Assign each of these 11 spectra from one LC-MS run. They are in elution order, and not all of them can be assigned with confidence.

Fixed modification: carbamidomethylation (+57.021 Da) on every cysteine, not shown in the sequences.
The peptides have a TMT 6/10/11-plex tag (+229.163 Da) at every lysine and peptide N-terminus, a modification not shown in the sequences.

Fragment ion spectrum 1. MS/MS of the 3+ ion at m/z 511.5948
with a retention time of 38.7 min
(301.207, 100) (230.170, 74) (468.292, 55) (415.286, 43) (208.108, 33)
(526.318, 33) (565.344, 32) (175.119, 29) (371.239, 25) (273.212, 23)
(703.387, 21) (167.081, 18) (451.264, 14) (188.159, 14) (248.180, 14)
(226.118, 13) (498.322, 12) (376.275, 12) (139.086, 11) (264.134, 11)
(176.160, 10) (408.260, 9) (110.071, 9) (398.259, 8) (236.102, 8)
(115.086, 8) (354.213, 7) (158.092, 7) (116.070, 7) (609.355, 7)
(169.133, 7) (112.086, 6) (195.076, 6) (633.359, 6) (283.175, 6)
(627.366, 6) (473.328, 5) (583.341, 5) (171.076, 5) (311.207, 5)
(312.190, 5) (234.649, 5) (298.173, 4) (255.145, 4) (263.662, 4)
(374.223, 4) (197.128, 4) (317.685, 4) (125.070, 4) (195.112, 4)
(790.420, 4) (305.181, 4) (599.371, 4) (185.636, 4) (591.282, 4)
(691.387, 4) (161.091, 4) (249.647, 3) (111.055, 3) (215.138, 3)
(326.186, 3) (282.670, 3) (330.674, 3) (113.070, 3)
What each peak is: 301.207: b1 | 230.170: tag ion | 468.292: y4 | 526.318: b3 | 565.344: y5 | 175.119: y1 | 371.239: y3 | 273.212: a1 | 451.264: y4-NH3 | 226.118: int(PQ) | 498.322: a3 | 398.259: b2 | 354.213: y3-NH3 | 158.092: y1-NH3 | 609.355: b4-H2O | 169.133: int(PV-CO) | 112.086: imm(R-NH3) | 283.175: y5(2+) | 627.366: b4 | 234.649: y4(2+) | 197.128: int(PV) | 317.685: y6-H3PO4(2+) | 195.112: int(PP) | 599.371: a4
Peptide call: APQTSSS[Phospho]PPPVR
Probability: 85%
Also possible: APQTSS[Phospho]SPPPVR - 5%
Positional isomers that this scan does not fully resolve.

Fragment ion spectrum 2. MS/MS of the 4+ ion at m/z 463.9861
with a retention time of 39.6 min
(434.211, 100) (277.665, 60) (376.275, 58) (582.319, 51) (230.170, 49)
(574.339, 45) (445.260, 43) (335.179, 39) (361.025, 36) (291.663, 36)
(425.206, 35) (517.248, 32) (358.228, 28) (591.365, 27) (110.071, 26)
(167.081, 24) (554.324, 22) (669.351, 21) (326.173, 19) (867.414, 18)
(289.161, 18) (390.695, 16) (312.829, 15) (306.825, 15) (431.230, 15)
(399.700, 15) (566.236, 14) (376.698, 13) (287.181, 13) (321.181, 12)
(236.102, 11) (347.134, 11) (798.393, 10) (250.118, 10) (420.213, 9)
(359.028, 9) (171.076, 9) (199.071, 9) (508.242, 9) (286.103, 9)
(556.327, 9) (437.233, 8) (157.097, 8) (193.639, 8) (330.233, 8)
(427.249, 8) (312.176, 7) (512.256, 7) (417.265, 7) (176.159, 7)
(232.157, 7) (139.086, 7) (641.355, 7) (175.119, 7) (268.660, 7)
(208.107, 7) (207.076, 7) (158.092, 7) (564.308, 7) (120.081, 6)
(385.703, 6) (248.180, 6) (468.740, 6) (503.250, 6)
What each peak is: 434.211: b6-H3PO4(2+) | 376.275: y1 | 582.319: b3 | 230.170: tag ion | 574.339: y3-NH3 | 445.260: b2 | 335.179: b4(2+) | 291.663: b3(2+) | 358.228: b1 | 591.365: y3 | 110.071: imm(H) | 554.324: a3 | 669.351: b4 | 326.173: b4-H2O(2+) | 867.414: b6-H3PO4 | 390.695: b5-H2O(2+) | 399.700: b5(2+) | 566.236: b8-H2O(2+) | 287.181: y3-H2O(2+) | 798.393: b5 | 330.233: a1 | 427.249: b2-H2O | 417.265: a2 | 232.157: y2(2+) | 641.355: a4 | 564.308: b3-H2O
Peptide call: QSHSES[Phospho]PSLQSK
Probability: 98%

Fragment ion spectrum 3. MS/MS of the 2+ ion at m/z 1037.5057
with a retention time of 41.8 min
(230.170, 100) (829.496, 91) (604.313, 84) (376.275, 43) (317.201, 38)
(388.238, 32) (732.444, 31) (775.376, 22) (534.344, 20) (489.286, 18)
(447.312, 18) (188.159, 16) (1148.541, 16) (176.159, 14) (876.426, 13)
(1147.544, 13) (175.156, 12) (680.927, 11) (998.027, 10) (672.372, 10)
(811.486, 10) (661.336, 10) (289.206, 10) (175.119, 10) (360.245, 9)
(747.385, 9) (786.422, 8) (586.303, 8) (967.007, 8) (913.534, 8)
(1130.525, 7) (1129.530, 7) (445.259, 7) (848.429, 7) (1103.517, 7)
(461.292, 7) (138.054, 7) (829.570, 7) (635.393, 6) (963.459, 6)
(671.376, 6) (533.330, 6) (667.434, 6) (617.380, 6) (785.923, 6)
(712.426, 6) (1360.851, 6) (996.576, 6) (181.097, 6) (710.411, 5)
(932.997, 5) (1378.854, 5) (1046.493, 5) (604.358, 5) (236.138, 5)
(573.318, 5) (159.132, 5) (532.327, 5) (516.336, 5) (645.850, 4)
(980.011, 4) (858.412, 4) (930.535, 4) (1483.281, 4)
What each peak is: 230.170: tag ion | 829.496: y6 | 604.313: b4 | 376.275: y1 | 317.201: b1 | 388.238: b2 | 732.444: y5 | 775.376: b6 | 534.344: y3 | 489.286: b3 | 447.312: y2 | 1148.541: b10-H3PO4 13C | 876.426: b7 | 1147.544: b10-H3PO4 | 811.486: y6-H2O | 661.336: b5 | 289.206: a1 | 360.245: a2 | 747.385: a6 | 586.303: b4-H2O | 848.429: a7 | 461.292: a3 | 635.393: y4 | 963.459: b8 | 617.380: y4-H2O | 1046.493: b9-H3PO4 | 516.336: y3-H2O | 858.412: b7-H2O | 930.535: y7
Peptide call: SATDGNTST[Phospho]TPPTSAK
Probability: 70%
Also possible: SATDGNTSTT[Phospho]PPTSAK - 20%; SATDGNTS[Phospho]TTPPTSAK - 10%
Positional isomers that this scan does not fully resolve.

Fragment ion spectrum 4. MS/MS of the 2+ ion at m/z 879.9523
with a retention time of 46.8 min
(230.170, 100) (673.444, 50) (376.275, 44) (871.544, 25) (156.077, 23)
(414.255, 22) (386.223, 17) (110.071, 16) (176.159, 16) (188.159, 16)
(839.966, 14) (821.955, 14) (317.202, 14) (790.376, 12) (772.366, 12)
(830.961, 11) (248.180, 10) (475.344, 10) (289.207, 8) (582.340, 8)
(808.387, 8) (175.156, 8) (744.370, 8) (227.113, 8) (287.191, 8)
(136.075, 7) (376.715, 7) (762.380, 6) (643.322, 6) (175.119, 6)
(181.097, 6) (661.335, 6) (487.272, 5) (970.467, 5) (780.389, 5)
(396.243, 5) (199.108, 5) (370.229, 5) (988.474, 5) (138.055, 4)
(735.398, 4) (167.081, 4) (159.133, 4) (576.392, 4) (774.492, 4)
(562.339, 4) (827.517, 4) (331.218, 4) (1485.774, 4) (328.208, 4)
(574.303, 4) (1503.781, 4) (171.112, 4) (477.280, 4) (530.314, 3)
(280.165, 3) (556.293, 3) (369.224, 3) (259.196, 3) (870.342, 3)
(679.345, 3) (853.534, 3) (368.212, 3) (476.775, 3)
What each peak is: 230.170: tag ion | 673.444: y4 | 376.275: y1 | 871.544: y6 | 386.223: b2-H3PO4 | 317.202: b1 | 790.376: b6-H3PO4 | 830.961: p-H3PO4(2+) | 475.344: y2 | 289.207: a1 | 661.335: b5-H3PO4 | 487.272: b3-H3PO4 | 988.474: b8-H3PO4 | 576.392: y3 | 774.492: y5 | 574.303: b4-H3PO4 | 870.342: b6-H2O | 853.534: y6-H2O
Peptide call: SS[Phospho]TSSEPTPTVK
Probability: 55%
Also possible: SST[Phospho]SSEPTPTVK - 20%; SSTS[Phospho]SEPTPTVK - 15%; SSTSS[Phospho]EPTPTVK - 10%
Positional isomers that this scan does not fully resolve.

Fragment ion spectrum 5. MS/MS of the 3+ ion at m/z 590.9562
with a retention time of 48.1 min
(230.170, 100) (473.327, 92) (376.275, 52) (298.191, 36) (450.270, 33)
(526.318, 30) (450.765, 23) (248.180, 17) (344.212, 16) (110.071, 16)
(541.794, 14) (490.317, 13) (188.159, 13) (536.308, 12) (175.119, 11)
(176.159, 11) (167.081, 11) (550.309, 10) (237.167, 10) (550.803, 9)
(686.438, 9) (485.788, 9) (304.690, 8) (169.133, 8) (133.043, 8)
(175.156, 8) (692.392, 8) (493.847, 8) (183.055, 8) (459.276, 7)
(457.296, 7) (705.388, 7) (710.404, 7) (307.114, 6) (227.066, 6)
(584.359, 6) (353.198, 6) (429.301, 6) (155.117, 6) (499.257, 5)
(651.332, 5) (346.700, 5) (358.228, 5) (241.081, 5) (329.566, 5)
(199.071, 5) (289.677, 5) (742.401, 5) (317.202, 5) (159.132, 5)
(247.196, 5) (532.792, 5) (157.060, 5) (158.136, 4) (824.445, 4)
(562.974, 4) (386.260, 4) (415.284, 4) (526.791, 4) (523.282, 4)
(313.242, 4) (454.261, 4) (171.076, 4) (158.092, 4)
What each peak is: 230.170: tag ion | 473.327: y2 | 376.275: y1 | 526.318: b3-H3PO4 | 344.212: b1 | 237.167: y2(2+) | 133.043: imm(C(cam)) | 457.296: b2 | 710.404: b5-H3PO4 | 584.359: y3-H2O | 429.301: a2 | 824.445: b6-H3PO4
Peptide call: NLS[Phospho]PSNSCEPK
Probability: 95%

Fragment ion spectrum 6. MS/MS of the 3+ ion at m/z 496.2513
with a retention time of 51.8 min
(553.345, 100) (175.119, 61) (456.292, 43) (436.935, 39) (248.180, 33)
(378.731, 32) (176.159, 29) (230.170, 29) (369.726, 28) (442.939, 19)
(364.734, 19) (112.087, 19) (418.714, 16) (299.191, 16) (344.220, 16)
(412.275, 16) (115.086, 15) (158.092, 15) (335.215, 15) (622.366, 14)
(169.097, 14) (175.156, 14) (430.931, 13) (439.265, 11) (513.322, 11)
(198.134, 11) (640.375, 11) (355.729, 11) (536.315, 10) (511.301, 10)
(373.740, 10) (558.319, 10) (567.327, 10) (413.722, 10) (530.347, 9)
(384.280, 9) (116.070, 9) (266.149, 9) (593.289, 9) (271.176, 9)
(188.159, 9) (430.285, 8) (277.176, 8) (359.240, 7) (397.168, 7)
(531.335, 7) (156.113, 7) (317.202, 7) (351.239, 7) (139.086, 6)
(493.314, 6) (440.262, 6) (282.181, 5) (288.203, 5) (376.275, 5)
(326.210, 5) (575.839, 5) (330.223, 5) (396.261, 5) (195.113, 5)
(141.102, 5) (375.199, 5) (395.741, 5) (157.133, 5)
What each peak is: 553.345: y5 | 175.119: y1 | 456.292: y4 | 230.170: tag ion | 112.087: imm(R-NH3) | 418.714: b5-H3PO4(2+) | 412.275: b2-H3PO4 | 158.092: y1-NH3 | 335.215: b4-H3PO4(2+) | 622.366: y6-H3PO4 | 439.265: y4-NH3 | 513.322: b3-H3PO4 | 536.315: y5-NH3 | 266.149: int(PPA) | 593.289: b3-H2O | 271.176: y2-NH3 | 277.176: y5(2+) | 359.240: y3 | 397.168: b1 | 440.262: y8-H3PO4(2+) | 282.181: int(PAI) | 288.203: y2 | 375.199: b4-H2O(2+)
Peptide call: S[Phospho]LTRS[Phospho]PPAIR
Probability: 75%
Also possible: SLT[Phospho]RS[Phospho]PPAIR - 20%
Positional isomers that this scan does not fully resolve.

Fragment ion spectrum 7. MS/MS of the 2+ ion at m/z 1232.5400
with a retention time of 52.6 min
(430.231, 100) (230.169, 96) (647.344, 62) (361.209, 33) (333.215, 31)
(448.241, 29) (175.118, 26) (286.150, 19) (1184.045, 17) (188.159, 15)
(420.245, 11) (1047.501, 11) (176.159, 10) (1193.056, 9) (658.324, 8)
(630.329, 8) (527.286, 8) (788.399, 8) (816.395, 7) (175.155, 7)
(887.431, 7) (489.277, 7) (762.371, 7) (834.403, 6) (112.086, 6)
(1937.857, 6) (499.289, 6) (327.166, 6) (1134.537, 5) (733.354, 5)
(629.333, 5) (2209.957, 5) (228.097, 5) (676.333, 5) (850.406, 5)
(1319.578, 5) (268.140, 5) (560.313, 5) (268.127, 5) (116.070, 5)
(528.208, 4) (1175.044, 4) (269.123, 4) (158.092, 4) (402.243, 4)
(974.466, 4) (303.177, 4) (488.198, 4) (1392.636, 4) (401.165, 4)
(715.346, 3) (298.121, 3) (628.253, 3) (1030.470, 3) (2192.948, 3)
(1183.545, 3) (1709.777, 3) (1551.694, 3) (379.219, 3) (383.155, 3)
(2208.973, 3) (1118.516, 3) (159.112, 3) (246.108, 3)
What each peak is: 430.231: b2-H2O | 230.169: tag ion | 647.344: y6 | 361.209: b1 | 333.215: a1 | 448.241: b2 | 175.118: y1 | 286.150: y2-NH3 | 420.245: a2 | 1047.501: y10 | 658.324: b4-H2O | 527.286: b3-H2O | 816.395: b6-H2O | 887.431: b7-H2O | 489.277: y4 | 762.371: y7 | 834.403: b6 | 112.086: imm(R-NH3) | 1134.537: y11 | 733.354: b5 | 629.333: y6-H2O | 228.097: int(SAS-H2O) | 676.333: b4 | 1319.578: b12-H3PO4 | 560.313: y5 | 158.092: y1-NH3 | 402.243: y3 | 974.466: b8-H3PO4 | 303.177: y2 | 488.198: int(PTSDS) | 1392.636: y14 | 401.165: int(PTSD) | 715.346: b5-H2O | 1030.470: y10-NH3 | 1183.545: p-H3PO4(2+) | 1118.516: b10-H3PO4 | 246.108: int(SAS)
Peptide call: MSPMGTAS[Phospho]GSNSPTSDSASVQR
Probability: 75%
Also possible: MS[Phospho]PMGTASGSNSPTSDSASVQR - 15%; MSPMGT[Phospho]ASGSNSPTSDSASVQR - 5%
Positional isomers that this scan does not fully resolve.

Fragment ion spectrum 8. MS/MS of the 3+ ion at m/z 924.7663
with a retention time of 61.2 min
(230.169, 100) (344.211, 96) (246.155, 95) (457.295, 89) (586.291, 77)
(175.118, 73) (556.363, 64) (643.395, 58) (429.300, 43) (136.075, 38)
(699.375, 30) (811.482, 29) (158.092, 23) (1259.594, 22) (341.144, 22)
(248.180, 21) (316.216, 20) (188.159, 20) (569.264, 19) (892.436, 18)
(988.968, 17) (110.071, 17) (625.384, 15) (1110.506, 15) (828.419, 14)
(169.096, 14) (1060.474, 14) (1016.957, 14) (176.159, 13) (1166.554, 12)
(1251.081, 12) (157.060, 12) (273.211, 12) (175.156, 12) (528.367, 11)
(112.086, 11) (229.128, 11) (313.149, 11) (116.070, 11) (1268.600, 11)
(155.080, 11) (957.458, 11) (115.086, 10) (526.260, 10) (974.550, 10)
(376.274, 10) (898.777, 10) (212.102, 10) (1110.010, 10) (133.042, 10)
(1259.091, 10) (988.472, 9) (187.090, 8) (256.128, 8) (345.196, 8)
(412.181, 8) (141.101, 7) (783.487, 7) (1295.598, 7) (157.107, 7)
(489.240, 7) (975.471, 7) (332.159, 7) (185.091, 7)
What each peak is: 230.169: tag ion | 344.211: b1 | 246.155: y2 | 457.295: b2 | 586.291: y6 | 175.118: y1 | 556.363: b3 | 643.395: b4 | 429.300: a2 | 136.075: imm(Y) | 699.375: y7 | 811.482: b6 | 158.092: y1-NH3 | 341.144: int(PGGE) | 316.216: a1 | 569.264: y6-NH3 | 988.968: b15-H3PO4(2+) 13C | 625.384: b4-H2O | 828.419: y8 | 169.096: int(PA) | 528.367: a3 | 112.086: imm(R-NH3) | 229.128: y2-NH3 | 155.080: int(PG) | 957.458: y9 | 974.550: b7 | 212.102: int(PGG) | 133.042: imm(C(cam)) | 988.472: b15-H3PO4(2+) | 256.128: int(SPA) | 412.181: int(PGGEA) | 141.101: int(PA-CO) | 783.487: a6 | 157.107: y1-H2O | 489.240: y5 | 332.159: int(PAY) | 185.091: int(SP)
Peptide call: NLVSPAYCTQES[Phospho]REEIPGGEAR
Probability: 65%
Also possible: NLVSPAYCT[Phospho]QESREEIPGGEAR - 35%
Positional isomers that this scan does not fully resolve.

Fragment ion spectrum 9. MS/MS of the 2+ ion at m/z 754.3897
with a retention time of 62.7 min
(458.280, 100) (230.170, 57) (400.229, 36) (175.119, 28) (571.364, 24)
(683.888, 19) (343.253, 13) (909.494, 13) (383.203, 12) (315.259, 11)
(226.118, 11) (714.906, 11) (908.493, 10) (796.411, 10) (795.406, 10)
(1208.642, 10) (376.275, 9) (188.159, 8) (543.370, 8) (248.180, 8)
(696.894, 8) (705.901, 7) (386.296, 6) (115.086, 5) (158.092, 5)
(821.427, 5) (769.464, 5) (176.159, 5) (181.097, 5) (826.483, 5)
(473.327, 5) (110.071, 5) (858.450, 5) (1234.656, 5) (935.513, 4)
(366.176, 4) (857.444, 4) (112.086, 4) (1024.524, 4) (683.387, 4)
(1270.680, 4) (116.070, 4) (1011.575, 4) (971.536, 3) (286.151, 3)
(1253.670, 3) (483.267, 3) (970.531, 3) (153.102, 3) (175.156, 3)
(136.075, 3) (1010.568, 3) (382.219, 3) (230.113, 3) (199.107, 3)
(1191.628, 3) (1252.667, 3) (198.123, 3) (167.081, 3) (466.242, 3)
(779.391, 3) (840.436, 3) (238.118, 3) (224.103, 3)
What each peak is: 458.280: b2 | 230.170: tag ion | 400.229: y3 | 175.119: y1 | 571.364: b3 | 343.253: b1 | 383.203: y3-NH3 | 315.259: a1 | 226.118: int(PQ) | 543.370: a3 | 158.092: y1-NH3 | 769.464: b5 | 181.097: int(PT-H2O) | 826.483: b6 | 112.086: imm(R-NH3) | 1011.575: b8-H3PO4 13C | 286.151: y2-NH3 | 483.267: y4-H3PO4 | 1010.568: b8-H3PO4 | 382.219: y3-H2O | 199.107: int(PT) | 198.123: int(PQ-CO)
Peptide call: LDIPTGTT[Phospho]PQR
Probability: 95%

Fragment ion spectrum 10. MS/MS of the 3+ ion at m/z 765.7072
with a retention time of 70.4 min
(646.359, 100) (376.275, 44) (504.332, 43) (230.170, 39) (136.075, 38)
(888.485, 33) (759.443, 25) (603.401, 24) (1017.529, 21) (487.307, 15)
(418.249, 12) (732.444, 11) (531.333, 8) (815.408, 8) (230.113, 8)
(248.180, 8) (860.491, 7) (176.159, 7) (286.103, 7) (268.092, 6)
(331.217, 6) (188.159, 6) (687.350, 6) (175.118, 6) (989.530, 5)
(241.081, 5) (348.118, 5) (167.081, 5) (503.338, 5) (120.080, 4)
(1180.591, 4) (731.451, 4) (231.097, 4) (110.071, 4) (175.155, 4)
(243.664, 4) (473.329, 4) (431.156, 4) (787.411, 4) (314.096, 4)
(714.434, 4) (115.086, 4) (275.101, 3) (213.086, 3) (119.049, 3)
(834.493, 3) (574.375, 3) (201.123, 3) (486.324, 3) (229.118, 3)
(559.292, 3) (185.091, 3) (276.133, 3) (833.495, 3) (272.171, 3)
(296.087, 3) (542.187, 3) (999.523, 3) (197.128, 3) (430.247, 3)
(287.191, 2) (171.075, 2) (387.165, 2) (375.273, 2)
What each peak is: 646.359: b4 | 376.275: y1 | 504.332: y2 | 230.170: tag ion | 136.075: imm(Y) | 888.485: b6 | 759.443: b5 | 603.401: y3 | 1017.529: b7 | 487.307: y2-NH3 | 418.249: b2 | 732.444: y4 | 531.333: b3 | 860.491: a6 | 331.217: b1 | 989.530: a7 | 503.338: a3 | 1180.591: b8 | 731.451: a5 | 231.097: int(TE) | 714.434: y4-H2O | 213.086: int(TE-H2O) | 201.123: int(SL) | 486.324: y2-H2O | 229.118: int(LD) | 833.495: y5 | 999.523: b7-H2O
Peptide call: TSLDIEEYS[Phospho]DTEVQK
Probability: 90%

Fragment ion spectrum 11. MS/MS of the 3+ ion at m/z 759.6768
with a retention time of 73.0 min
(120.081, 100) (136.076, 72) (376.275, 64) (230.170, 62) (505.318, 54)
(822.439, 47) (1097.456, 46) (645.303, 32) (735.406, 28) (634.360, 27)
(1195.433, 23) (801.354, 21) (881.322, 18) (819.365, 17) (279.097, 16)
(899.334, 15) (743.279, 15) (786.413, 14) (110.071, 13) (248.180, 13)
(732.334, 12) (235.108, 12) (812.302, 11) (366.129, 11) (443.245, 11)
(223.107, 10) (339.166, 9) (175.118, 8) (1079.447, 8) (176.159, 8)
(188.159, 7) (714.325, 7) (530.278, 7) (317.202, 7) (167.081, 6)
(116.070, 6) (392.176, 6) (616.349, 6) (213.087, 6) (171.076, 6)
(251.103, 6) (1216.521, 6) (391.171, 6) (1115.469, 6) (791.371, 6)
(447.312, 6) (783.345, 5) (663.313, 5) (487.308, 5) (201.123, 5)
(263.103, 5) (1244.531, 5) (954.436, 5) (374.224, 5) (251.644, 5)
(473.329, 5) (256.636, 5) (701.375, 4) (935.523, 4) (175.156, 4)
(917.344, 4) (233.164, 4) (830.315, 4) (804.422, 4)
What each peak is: 120.081: imm(F) | 136.076: imm(Y) | 376.275: y1 | 230.170: tag ion | 505.318: y2 | 822.439: y5 | 1097.456: b9-H3PO4 | 645.303: b5-H3PO4 | 735.406: y4 | 634.360: y3 | 1195.433: b9 | 819.365: b7-H3PO4 | 279.097: int(YD) | 899.334: b7-H2O | 743.279: b5 | 732.334: b6-H3PO4 | 235.108: int(DF-CO) | 812.302: b6-H2O | 366.129: int(SYD) | 443.245: b3-H3PO4 | 223.107: int(SY-CO) | 530.278: b4-H3PO4 | 317.202: b1 | 616.349: y3-H2O | 251.103: int(SY) | 487.308: y2-H2O | 201.123: int(LS) | 263.103: int(DF) | 1244.531: b10-H3PO4 | 374.224: b2 | 935.523: y6 | 917.344: b7 | 830.315: b6 | 804.422: y5-H2O
Peptide call: SGS[Phospho]SDSSYDFLSTEEK
Probability: 75%
Also possible: SGSS[Phospho]DSSYDFLSTEEK - 20%
Positional isomers that this scan does not fully resolve.

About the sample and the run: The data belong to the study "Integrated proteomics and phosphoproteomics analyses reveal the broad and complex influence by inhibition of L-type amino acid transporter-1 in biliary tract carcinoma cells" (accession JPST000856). Sample: Homo sapiens. Conditions of this sample: strain: KKU-213; material: biliary tract cancer cells; extract: IMAC phosphopeptide enrichment. Proteolysis: trypsin. The experiment used Q Exactive as its mass spectrometer.